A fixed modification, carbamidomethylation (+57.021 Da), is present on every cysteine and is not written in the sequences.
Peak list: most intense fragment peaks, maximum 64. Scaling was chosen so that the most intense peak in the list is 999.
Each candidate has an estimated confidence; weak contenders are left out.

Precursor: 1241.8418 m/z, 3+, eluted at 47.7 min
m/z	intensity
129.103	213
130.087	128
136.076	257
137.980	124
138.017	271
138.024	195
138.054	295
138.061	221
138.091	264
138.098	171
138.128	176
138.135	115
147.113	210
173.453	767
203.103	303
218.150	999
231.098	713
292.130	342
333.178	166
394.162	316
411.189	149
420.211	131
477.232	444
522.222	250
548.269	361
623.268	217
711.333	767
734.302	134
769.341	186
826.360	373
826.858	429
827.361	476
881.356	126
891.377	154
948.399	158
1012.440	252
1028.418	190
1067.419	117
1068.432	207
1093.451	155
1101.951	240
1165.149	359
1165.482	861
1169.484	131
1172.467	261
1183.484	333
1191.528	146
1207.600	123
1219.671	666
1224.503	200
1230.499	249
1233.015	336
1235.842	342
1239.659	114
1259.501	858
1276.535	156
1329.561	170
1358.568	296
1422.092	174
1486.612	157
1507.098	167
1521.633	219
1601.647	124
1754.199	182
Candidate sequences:
  TEYQTEEGEAKRDDENCFYVSCWDYAGSDAK	0.99
Chemical formula: C157H223N41O61S2
Precursor error: -0.4 ppm
Explained intensity: 73%
Bond coverage: 25 of 30
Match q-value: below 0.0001
Order not fixed by the main ion series: T1-E2, G8-E9, A10-D13
Assigned peaks: 129.10 (y1-H2O), 130.09 (y1-NH3), 136.08 (imm Y), 147.11 (y1), 203.10 (a2), 218.15 (y2), 231.10 (b2), 292.13 (int YQ), 333.18 (y3), 394.16 (b3), 420.21 (y4), 477.23 (y5), 522.22 (b4), 548.27 (y6), 623.27 (b5), 711.33 (y7), 734.30 (b6-H2O), 769.34 (b13++), 826.36 (y8), 826.86 (b14++), 827.36 (b14++ 13C), 881.36 (b7), 891.38 (b15++), 948.40 (b16++), 1012.44 (y9), 1028.42 (b17++), 1067.42 (b9), 1101.95 (b18++), 1165.15 (y29+++), 1165.48 (y29+++ 13C), 1172.47 (y10), 1183.48 (b19++), 1224.50 (b20-NH3++), 1233.02 (b20++), 1235.84 (p-H2O+++), 1259.50 (y11), 1276.54 (b21++), 1358.57 (y12), 1422.09 (y24++), 1486.61 (y25++), 1507.10 (b24++), 1521.63 (y13), 1601.65 (y27++)

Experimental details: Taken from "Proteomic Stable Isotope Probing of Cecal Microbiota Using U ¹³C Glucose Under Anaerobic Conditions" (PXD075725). The protease used was trypsin. The mass spectrometer used was Orbitrap Fusion Lumos, with HCD as the fragmentation method.